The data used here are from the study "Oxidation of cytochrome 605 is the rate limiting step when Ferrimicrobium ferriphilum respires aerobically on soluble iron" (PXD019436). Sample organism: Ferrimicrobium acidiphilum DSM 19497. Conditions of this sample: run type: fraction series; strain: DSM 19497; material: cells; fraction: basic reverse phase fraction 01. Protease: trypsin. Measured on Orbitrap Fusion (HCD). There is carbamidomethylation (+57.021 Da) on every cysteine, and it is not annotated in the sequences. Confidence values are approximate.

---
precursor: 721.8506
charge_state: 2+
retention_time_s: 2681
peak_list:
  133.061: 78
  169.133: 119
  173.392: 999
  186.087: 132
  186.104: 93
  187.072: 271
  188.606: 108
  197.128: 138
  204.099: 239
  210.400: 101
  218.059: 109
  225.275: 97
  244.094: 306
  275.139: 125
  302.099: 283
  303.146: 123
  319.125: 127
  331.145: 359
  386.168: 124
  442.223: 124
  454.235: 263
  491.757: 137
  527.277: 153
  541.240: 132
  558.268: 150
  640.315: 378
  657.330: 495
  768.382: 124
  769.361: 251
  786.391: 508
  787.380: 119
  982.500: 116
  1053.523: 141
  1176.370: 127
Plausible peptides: {"CGILNVEPVAADQG": 0.99}
Modifications: only the fixed ones
Chemical formula: C60H99N17O22S
Precursor error: -0.3 ppm
Explained intensity: 65%
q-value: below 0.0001
Source protein: DUF4232 domain-containing protein (FEAC_03240, A0A0D8FYV9)
Organism: Ferrimicrobium acidiphilum
Residues the ladder does not order: C1-G2, L4-N5, P8-V9, Q13-G14
Ions assigned:
mz,ion
204.099,y2
319.125,y3
218.059,b2
331.145,b3
558.268,b5
657.330,b6
786.391,b7
982.500,b9
1053.523,b10
186.087,y2-H2O
187.072,y2-NH3
302.099,y3-NH3
541.240,b5-NH3
640.315,b6-NH3
768.382,b7-H2O
769.361,b7-NH3
303.146,a3
169.133,int. PV-CO
197.128,int. PV
244.094,int. DQ
386.168,int. AADQ